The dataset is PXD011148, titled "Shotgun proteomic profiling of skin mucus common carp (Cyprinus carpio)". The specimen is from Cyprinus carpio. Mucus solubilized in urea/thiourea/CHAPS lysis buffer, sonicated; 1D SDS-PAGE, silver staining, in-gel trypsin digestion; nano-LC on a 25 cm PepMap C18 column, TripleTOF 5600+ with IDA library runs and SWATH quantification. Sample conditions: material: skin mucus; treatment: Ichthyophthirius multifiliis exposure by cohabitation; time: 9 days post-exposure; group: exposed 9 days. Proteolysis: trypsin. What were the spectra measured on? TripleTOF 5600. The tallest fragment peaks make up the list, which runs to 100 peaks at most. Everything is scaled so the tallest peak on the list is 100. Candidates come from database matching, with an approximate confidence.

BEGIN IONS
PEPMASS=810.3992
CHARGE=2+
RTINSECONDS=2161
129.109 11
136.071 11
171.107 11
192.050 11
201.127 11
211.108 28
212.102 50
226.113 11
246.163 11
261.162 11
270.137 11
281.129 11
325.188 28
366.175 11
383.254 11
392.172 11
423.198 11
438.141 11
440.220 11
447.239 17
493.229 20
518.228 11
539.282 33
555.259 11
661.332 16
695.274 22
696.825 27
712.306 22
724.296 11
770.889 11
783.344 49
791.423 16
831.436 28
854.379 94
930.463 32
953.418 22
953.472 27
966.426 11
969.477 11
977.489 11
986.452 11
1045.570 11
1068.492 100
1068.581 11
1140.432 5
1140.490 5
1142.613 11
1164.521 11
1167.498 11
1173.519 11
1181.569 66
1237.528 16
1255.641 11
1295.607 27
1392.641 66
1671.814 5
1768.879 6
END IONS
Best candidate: LNPNIDVAAQNC(cam)YK
Confidence in the match: 0.99
Close rivals: none close
Explained intensity: 54% | Backbone bonds with an ion: 7 of 13 | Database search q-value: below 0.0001 | Neutral mass: 1618.784 Da
Ions assigned: 712.306 [y5]; 783.344 [y6]; 854.379 [y7]; 1068.492 [y9]; 1181.569 [y10]; 1295.607 [y11]; 1392.641 [y12]; 696.825 [y12++]; 325.188 [b3]; 695.274 [y5-NH3]; 1164.521 [y10-NH3]; 211.108 [b2-NH3]; 212.102 [NP internal]; 438.141 [NC(cam)Y internal]; 539.282 [PNIDV internal]